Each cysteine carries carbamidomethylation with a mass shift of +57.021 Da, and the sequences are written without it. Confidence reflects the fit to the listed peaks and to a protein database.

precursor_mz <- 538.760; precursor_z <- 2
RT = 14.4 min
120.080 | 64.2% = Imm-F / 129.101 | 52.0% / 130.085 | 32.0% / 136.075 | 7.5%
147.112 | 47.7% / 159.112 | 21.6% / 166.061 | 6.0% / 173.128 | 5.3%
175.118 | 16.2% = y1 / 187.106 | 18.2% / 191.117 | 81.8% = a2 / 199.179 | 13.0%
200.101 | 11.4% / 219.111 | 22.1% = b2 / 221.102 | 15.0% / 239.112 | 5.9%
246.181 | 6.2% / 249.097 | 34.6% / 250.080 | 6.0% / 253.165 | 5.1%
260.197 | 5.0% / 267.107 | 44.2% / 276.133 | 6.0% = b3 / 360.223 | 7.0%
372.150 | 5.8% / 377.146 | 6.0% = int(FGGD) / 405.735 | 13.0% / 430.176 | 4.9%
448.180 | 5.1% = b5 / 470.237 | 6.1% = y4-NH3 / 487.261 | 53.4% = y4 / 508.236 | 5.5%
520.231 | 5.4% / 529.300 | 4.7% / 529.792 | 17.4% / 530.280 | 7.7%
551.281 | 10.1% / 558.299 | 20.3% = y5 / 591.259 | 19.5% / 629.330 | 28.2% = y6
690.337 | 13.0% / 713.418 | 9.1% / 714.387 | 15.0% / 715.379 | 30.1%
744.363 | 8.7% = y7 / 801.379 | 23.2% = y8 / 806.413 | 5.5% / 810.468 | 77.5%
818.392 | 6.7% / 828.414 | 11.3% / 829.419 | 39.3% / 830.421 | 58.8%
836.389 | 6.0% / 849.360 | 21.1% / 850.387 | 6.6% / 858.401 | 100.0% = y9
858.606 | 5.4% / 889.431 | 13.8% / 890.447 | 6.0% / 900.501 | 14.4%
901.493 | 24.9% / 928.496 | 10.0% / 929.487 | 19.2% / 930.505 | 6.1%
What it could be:
  AFGGDAAPQSR - high, 99%
Modifications: none
Theoretical neutral mass: 1075.5047 Da
Explained intensity: 35%
Backbone bonds with an ion: 7 of 10
Measured neutral mass: 1075.505 Da
Order taken from the database: A1-F2, P8-S10

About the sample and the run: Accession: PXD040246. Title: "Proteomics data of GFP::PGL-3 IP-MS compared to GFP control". Organism(s): Caenorhabditis elegans. Sample conditions: material: embryos; treatment: heat stress (26 °C); extract: GFP-Trap immunoprecipitation. Protease: trypsin. Fragment spectra were generated by HCD and measured on Orbitrap Exploris 480.